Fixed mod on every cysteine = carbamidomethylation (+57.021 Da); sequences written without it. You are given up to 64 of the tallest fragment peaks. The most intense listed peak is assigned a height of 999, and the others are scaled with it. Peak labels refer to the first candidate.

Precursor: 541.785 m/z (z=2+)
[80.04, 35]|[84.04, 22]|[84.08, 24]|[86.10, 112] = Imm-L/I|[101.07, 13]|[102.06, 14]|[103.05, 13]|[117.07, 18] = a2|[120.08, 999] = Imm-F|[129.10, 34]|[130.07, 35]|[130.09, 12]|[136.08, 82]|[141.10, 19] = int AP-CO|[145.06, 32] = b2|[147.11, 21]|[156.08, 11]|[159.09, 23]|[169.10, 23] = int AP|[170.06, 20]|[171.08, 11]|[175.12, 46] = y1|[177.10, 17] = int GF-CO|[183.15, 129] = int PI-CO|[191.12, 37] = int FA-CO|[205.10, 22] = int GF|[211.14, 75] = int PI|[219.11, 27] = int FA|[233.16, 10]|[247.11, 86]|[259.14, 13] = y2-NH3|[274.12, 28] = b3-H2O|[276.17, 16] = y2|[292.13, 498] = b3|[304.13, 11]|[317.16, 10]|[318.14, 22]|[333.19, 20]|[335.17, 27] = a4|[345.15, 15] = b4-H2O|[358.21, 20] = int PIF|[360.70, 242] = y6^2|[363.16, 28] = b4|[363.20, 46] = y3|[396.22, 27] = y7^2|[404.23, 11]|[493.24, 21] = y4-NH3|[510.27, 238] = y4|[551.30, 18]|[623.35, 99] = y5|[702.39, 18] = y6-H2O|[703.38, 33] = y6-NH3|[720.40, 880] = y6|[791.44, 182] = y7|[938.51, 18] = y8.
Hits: {"SGFAPIFSTR": "very high"}
PTMs: none
Share of listed intensity explained: 88%
Bond coverage: 8 of 9
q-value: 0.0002
Order taken from the database: S1-G2

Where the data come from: Taxon: Segatella baroniae B14. Sample details: strain: B14; material: cells; medium: M2-B. Digestion was done with trypsin. The fragmentation method was HCD, and the measurements were made on Q Exactive HF.